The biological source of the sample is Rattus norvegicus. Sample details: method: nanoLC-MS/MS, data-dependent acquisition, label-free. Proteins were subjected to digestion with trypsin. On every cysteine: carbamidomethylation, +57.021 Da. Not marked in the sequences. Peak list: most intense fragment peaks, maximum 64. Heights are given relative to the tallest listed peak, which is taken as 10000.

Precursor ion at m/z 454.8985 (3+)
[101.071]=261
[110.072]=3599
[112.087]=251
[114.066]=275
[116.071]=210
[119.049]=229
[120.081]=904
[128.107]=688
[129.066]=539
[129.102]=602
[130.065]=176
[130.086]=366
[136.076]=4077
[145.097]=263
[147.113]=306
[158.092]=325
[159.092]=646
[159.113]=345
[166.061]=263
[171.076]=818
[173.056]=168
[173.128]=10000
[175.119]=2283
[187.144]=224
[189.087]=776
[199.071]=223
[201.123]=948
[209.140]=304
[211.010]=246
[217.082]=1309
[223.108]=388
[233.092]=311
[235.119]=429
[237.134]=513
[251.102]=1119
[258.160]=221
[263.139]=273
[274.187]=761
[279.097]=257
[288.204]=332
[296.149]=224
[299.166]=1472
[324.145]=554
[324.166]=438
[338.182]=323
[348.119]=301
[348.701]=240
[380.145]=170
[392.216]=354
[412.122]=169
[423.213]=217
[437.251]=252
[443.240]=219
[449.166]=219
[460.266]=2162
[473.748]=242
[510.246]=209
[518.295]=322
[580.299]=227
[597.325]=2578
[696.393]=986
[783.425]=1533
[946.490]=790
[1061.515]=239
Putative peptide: SLTDYSVHWVR (secure)
Modifications: none; Precursor error: +0.6 ppm; Intensity explained: 81%; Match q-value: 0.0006; Peptide ends: one end was not made by the enzyme; Stretches of unproven order: S1-L2
Ions assigned: 110.072 imm H, 112.087 imm R-NH3, 136.076 imm Y, 158.092 y1-NH3, 159.092 imm W, 173.128 a2, 175.119 y1, 189.087 internal TD-CO, 199.071 internal TD-H2O, 201.123 b2, 209.140 internal VH-CO, 217.082 internal TD, 223.108 internal YS-CO, 233.092 internal YS-H2O, 237.134 internal VH, 251.102 internal YS, 274.187 y2, 279.097 internal DY, 296.149 internal HW-CO, 299.166 y4++, 324.145 internal HW, 324.166 internal SVH, 348.701 y5++, 380.145 internal TDY, 392.216 y6++, 423.213 internal VHW, 443.240 y3-NH3, 460.266 y3, 473.748 y7++, 510.246 internal SVHW, 580.299 y4-NH3, 597.325 y4, 696.393 y5, 783.425 y6, 946.490 y7, 1061.515 y8